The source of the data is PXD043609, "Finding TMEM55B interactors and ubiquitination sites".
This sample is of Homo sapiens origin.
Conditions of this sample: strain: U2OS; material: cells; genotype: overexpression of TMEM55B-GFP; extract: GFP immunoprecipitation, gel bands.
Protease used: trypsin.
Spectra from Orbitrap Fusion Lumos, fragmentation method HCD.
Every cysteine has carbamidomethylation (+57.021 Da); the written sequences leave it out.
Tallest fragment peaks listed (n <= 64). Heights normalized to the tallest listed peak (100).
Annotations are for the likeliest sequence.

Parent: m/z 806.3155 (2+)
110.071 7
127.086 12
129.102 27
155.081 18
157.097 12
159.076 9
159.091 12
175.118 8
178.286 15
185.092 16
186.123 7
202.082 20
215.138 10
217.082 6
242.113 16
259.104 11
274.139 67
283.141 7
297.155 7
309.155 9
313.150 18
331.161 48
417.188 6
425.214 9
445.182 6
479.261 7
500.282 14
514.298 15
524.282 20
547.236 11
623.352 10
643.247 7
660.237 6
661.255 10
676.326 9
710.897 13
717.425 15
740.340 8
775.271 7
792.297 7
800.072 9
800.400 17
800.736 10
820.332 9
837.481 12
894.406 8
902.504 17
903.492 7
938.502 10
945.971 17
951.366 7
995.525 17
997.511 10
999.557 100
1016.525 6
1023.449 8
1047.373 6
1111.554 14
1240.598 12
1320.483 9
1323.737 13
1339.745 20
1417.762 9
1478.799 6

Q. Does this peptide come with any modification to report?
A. The answer is no.

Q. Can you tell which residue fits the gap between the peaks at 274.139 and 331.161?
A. Gap 57.022: glycine (G), residue mass 57.021.

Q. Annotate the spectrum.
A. 274.14 -> y3 +PSA, 331.16 -> y4 +G, 547.24 -> y6 +SE, 820.33 -> y9 +GSE, 951.37 -> y10 +M, 202.08 -> b2 +NS, 259.10 -> b3 +G, 445.18 -> b4 +W, 661.26 -> b6 +DT, 792.30 -> b7 +M, 159.08 -> y2-H2O, 313.15 -> y4-H2O, 643.25 -> b6-H2O, 775.27 -> b7-NH3, 1047.37 -> b10-H2O, 1320.48 -> b13-H2O, 417.19 -> a4, 242.11 -> internal GPS, 159.09 -> immonium W

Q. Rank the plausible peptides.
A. NSGWDTMGSESEGPSA
Probability correct: 0.99

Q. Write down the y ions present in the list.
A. y3, y4, y6, y9 and y10.